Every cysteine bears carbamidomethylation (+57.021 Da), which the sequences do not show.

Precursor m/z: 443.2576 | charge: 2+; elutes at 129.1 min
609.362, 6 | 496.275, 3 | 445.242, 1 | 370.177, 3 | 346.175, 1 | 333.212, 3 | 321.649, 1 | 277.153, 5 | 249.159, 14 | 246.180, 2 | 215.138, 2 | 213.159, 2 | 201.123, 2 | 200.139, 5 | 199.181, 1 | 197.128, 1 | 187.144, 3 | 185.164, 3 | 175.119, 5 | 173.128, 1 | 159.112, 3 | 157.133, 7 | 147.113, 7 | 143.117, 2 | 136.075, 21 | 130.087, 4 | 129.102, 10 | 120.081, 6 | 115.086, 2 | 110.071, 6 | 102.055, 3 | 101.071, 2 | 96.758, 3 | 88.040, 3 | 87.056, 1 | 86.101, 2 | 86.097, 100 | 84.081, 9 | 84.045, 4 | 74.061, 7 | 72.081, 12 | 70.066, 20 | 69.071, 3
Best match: IYLYSVK
How sure: very high, 99%
Competing matches: none
PTMs: none
Formula: C44H68N8O11
Share of listed intensity explained: 64%
Bond coverage: 5 of 6
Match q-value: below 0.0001
Order not fixed by the main ion series: I1-Y2
Peak identities: y1 147.113; y2 246.180; y3 333.212; y4 496.275; y5 609.362; b2 277.153; y1-H2O 129.102; y1-NH3 130.087; a2 249.159; V immonium 72.081; K-NH3 immonium 84.081; L/I immonium 86.097; Y immonium 136.075

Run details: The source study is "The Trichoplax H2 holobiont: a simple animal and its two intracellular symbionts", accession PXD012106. Organism of origin: Trichoplax sp. H2. Enzyme used for proteolysis: trypsin. Recorded with HCD fragmentation (instrument: Q Exactive).